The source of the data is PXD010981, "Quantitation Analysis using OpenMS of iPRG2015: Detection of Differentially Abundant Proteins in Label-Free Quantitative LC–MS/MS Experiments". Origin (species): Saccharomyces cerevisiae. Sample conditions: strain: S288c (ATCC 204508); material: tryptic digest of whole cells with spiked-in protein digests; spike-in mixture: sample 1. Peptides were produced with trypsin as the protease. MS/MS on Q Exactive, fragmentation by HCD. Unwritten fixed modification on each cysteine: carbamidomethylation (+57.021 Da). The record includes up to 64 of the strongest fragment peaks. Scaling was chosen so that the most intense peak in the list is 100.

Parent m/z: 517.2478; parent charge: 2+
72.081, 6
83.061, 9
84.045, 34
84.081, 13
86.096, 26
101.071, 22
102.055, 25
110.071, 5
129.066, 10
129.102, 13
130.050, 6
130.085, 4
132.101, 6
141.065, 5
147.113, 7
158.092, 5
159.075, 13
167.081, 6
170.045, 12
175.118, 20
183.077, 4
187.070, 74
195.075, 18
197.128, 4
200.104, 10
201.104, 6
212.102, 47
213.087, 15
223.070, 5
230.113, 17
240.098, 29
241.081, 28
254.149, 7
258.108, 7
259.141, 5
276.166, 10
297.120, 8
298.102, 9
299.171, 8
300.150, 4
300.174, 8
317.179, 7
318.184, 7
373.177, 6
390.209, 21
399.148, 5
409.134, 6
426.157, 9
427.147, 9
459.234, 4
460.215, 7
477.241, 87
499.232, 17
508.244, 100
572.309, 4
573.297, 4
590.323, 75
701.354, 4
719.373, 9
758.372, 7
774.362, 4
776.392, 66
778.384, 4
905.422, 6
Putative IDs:
  QEGELSNTR (very high)
Elemental formula: C40H68N14O18; Calculated mass: 1032.4836 Da; Precursor error: -2.5 ppm; Intensity explained: 72%; Bonds covered: 8 of 8; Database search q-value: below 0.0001; Protein match: Serine/arginine (SR)-type shuttling mRNA binding protein NPL3 (NPL3, Q01560); Protein positions: 118-126
Peak identities:
m/z 84.05: immonium E-H2O
m/z 86.10: immonium L/I
m/z 101.07: a1
m/z 102.06: immonium E
m/z 158.09: y1-NH3
m/z 159.08: internal EG-CO
m/z 175.12: y1
m/z 187.07: internal EG
m/z 230.11: a2
m/z 240.10: b2-H2O
m/z 241.08: b2-NH3
m/z 258.11: b2
m/z 259.14: y2-NH3
m/z 276.17: y2
m/z 297.12: b3-H2O
m/z 298.10: b3-NH3
m/z 373.18: y3-NH3
m/z 390.21: y3
m/z 426.16: b4-H2O
m/z 427.15: b4-NH3
m/z 459.23: y4-H2O
m/z 460.22: y4-NH3
m/z 477.24: y4
m/z 508.24: precursor-H2O++
m/z 572.31: y5-H2O
m/z 573.30: y5-NH3
m/z 590.32: y5
m/z 701.35: y6-H2O
m/z 719.37: y6
m/z 758.37: y7-H2O
m/z 776.39: y7
m/z 905.42: y8